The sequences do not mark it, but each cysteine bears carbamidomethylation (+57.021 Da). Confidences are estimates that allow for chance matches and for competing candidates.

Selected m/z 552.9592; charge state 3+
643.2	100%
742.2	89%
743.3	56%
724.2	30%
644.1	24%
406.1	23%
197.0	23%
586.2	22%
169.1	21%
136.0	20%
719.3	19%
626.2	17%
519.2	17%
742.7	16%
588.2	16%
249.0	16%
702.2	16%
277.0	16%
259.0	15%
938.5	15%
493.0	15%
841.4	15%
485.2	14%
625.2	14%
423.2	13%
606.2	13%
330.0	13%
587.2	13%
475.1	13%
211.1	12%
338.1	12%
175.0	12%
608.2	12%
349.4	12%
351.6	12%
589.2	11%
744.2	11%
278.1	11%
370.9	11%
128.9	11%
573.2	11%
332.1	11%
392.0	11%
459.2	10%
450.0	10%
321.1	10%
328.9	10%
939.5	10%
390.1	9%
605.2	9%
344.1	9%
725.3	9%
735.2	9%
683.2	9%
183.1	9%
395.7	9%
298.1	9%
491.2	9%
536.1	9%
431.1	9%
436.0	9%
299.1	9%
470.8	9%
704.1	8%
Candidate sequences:
- FEEILSPVVGTFYR, 99%
Modified residues: none; Formula: C79H117N17O22; Monoisotopic mass: 1655.8559 Da; Precursor error: -0.1 ppm; Intensity explained: 42%; Cleavages seen: 11 of 13; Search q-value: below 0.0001; Protein match: Biotin carboxyl carrier protein of acetyl-CoA carboxylase (Tery_1314, Q116D5); Taxon: Trichodesmium erythraeum; Residues whose order the peaks leave open: F1-E2, L5-S6
Interpreted peaks: 643.2: y5, 742.2: y6, 644.1: y5 iso1, 406.1: b3, 586.2: y4, 136.0: immonium Y, 719.3: b6, 519.2: b4, 277.0: b2, 259.0: b2-H2O, 938.5: y8, 841.4: y7, 485.2: y3, 338.1: y2, 175.0: y1, 321.1: y2-NH3, 939.5: y8 iso1, 491.2: a4

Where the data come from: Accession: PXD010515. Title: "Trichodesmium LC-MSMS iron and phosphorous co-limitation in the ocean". The sample is from Trichodesmium erythraeum IMS101. Conditions of this sample: strain: IMS101. The peptides come from proteins digested with trypsin. Run on Orbitrap Fusion. Fragments were measured at unit resolution, so match them within 0.5 m/z.